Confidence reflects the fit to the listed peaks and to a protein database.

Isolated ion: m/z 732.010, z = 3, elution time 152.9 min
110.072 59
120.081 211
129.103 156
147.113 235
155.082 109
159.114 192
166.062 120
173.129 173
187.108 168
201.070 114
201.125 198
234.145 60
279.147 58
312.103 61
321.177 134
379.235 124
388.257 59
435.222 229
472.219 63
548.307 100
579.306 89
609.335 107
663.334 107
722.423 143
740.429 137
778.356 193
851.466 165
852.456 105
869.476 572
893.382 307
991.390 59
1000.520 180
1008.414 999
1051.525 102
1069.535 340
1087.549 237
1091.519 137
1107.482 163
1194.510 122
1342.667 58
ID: EVIREIEMSVDDDDINSSK (secure, 99%)
Molecular formula: C89H148N24O38S; Explained intensity: 78%; Bonds covered: 13 of 18; Protein: Anillin (ANLN, Q9NQW6); Position in protein: 545-563; Order not fixed by the main ion series: E1-I6
Fragment ions: y(9) 1008.414; b(7) 869.476; b(9)-H2O 1069.535; y(8) 893.382; b(9) 1087.549; y(1) 147.113; y(4) 435.222; a(2) 201.125; y(7) 778.356; SV-CO internal 159.114; b(8) 1000.520; SV internal 187.108; b(7)-H2O 851.466; y(10) 1107.482; y(1)-H2O 129.103; b(6)-H2O 722.423; b(6) 740.429; y(3) 321.177; y(11) 1194.510; y(6) 663.334; b(5)-H2O 609.335; b(7)-NH3 852.456; y(5) 548.307; y(2) 234.145; y(9)-NH3 991.390

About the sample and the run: This one is from Homo sapiens. Sample details: strain: HEK293T; material: cells; method: Q Exactive, data-dependent MS/MS. Fragmentation used: HCD.